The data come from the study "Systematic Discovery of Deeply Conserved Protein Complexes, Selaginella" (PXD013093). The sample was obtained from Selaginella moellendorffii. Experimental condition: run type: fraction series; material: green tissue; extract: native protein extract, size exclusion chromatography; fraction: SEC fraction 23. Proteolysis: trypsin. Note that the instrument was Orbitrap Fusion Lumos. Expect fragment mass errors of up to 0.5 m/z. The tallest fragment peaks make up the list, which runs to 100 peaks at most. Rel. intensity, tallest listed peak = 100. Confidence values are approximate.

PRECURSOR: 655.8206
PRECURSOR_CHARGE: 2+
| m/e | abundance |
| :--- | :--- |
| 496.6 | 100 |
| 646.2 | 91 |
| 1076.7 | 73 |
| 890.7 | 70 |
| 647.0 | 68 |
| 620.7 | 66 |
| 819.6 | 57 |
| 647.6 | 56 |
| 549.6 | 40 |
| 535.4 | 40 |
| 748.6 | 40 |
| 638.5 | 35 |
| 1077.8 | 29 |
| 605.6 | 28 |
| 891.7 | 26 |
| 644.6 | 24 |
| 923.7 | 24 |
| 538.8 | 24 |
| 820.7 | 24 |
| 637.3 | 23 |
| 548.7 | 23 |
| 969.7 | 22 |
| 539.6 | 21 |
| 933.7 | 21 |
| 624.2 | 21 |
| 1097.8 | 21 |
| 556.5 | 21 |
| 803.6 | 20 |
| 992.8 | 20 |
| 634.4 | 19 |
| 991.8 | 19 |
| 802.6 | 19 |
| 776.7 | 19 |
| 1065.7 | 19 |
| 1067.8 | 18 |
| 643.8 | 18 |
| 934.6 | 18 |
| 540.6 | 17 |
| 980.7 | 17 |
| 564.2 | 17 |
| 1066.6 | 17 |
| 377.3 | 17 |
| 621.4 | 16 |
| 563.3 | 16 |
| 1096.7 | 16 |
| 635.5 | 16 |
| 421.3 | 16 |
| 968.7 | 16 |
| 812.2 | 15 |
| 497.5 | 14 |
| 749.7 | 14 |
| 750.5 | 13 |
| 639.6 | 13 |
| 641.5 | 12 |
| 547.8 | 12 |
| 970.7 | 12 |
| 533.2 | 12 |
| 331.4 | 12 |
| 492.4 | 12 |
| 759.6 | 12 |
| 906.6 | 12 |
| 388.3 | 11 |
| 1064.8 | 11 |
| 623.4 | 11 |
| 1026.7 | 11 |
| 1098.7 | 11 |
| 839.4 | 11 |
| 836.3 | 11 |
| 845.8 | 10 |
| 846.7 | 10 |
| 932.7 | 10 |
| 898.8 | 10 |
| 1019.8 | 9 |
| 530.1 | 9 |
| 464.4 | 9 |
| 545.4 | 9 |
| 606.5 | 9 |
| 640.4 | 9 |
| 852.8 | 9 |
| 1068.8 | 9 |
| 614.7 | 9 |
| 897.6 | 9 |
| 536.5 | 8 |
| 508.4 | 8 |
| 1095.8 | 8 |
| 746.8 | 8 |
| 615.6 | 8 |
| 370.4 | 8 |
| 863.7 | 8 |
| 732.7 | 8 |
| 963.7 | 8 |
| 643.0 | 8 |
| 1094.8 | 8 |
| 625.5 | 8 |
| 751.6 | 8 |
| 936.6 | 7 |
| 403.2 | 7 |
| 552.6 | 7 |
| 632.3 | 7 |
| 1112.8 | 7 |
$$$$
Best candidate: AYGEAANVFGSPK (0.99)
Molecular formula: C59H87N15O19
Error: -2.8 ppm
Bond coverage: 9 of 12
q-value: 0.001
Specificity: one end was not made by the enzyme
Order not shown by the fragments: N7-V8, S11-K13
Matched peaks: 331.4 y3; 535.4 y5; 748.6 y7; 819.6 y8; 890.7 y9; 1019.8 y10; 1076.7 y11; 620.7 y12 2+; 421.3 b4; 492.4 b5; 923.7 b9; 980.7 b10; 370.4 y4-H2O; 802.6 y8-NH3; 403.2 b4-H2O; 545.4 b6-H2O; 963.7 b10-NH3; 464.4 a5; 536.5 y5 13C; 749.7 y7 13C; 820.7 y8 13C; 891.7 y9 13C; 1077.8 y11 13C